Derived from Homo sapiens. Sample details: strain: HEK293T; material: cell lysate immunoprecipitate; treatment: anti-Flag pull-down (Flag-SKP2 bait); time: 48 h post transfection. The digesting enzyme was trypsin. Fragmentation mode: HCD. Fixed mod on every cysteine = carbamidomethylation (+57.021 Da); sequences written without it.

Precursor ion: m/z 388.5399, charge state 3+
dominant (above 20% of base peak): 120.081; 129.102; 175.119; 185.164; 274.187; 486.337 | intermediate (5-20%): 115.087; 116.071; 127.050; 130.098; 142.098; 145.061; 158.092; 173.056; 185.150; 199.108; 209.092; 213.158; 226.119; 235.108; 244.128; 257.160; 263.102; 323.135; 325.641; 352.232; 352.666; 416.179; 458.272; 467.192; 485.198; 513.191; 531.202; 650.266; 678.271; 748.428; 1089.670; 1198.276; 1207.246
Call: (+27.99)-GSDKDFVIVR
P(correct): 85%
Mods: formylation on the N-terminus; Intensity explained: 66%; Cleavages seen: 6 of 9; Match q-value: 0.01; Source protein: S-phase kinase-associated protein 2 (SKP2, Q13309); Location: 74-83; Order not fixed by the main ion series: G1-S2, D3-K4, V7-I8
Assignments: 175.119 y1 | 274.187 y2 | 486.337 y4 | 748.428 y6 | 173.056 b2 | 416.179 b4 | 531.202 b5 | 678.271 b6 | 158.092 y1-NH3 | 257.160 y2-NH3 | 513.191 b5-H2O | 145.061 a2 | 185.164 VI-CO internal | 213.158 VI internal | 235.108 DF-CO internal | 244.128 DK internal | 263.102 DF internal | 120.081 imm. F